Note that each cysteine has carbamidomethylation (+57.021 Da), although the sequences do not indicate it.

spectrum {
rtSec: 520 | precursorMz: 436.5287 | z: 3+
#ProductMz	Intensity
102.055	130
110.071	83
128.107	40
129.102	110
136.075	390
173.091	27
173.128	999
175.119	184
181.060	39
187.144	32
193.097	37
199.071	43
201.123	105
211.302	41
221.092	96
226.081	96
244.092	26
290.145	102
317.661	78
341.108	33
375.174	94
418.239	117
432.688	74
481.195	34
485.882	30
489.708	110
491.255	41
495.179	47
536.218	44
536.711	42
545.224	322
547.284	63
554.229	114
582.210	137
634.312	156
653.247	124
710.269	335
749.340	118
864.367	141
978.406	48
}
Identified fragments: y1 +R (175.12); y2 +D (290.15); y3 +K (418.24); y4 +E (547.28); y5 +S (634.31); y5++ (317.66); y6 +D (749.34); y6++ (375.17); y7 +D (864.37); y7++ (432.69); y8 +N (978.41); y8++ (489.71); y9++ +E (554.23); b2 +SL (201.12); y8-NH3++ (481.20); y9-H2O++ (545.22); a2 (173.13); int. EN-H2O (226.08); int. EN (244.09); imm(E) (102.06)
Candidate: SLENDDSEKDR (confident, 99%)
Elemental formula: C50H82N16O25 | Precursor mass error: +0.4 ppm | Cleavages seen: 9 of 10 | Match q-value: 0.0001 | From protein: Tropomyosin-1-like (LOC116307355, A0A6P8J928) | Residues: 75-85 | Measured neutral mass: 1306.564 Da

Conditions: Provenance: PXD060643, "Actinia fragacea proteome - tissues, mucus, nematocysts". Species of origin: Actinia fragacea. Recorded for this sample: material: nematocysts; extract: SDT buffer protein extract, trypsin digest. Protease used: trypsin. Data were collected on Q Exactive HF.